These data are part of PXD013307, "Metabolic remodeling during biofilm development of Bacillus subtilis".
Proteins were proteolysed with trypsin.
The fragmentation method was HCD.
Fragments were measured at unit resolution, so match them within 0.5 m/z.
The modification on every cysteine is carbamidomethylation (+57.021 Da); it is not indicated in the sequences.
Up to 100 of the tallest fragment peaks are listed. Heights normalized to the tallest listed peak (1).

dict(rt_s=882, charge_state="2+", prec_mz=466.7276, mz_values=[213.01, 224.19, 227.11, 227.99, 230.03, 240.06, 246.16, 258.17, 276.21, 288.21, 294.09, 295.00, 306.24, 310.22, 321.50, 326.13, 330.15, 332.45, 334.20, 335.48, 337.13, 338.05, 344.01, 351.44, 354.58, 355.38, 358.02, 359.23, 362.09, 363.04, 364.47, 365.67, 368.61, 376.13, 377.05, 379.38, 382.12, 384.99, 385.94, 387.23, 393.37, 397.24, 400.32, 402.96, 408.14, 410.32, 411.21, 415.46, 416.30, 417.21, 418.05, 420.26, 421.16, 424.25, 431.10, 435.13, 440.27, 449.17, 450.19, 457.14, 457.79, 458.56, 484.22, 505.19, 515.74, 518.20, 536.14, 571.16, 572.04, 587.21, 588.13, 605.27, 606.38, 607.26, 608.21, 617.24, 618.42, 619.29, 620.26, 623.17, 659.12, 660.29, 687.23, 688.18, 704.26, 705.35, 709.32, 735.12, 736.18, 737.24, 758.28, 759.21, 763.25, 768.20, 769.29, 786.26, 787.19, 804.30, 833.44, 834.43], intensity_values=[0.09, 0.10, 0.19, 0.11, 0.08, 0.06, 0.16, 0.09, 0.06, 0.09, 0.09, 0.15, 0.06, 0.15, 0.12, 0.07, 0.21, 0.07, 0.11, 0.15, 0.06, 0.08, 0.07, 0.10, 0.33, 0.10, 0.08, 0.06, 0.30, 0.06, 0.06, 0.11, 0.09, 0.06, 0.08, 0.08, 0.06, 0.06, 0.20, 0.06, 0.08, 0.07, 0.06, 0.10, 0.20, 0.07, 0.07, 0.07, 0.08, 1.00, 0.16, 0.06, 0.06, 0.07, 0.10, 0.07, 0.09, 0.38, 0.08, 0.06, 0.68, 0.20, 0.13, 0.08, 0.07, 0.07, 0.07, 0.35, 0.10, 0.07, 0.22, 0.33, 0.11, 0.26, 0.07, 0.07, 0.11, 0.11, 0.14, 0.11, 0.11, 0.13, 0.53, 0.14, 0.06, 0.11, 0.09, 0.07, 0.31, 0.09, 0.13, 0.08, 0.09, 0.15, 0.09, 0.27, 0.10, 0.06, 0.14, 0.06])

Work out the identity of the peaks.
y2 310.22
a3 334.20
b3-H2O 344.01
y6++ 354.58
b3 362.09
b3 isotope 363.04
y3 397.24
b4-H2O 431.10
b4 449.17
b4 isotope 450.19
p-H2O++ 457.79
y4 484.22
b5-H2O 518.20
b5 536.14
y5 571.16
y5 isotope 572.04
b6-H2O 605.27
b6-H2O isotope 606.38
b6 623.17
b7 786.26
b7 isotope 787.19
y7-NH3 804.30

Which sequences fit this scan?
[Gln->pyro-Glu]-QLHSSSYK [0.99]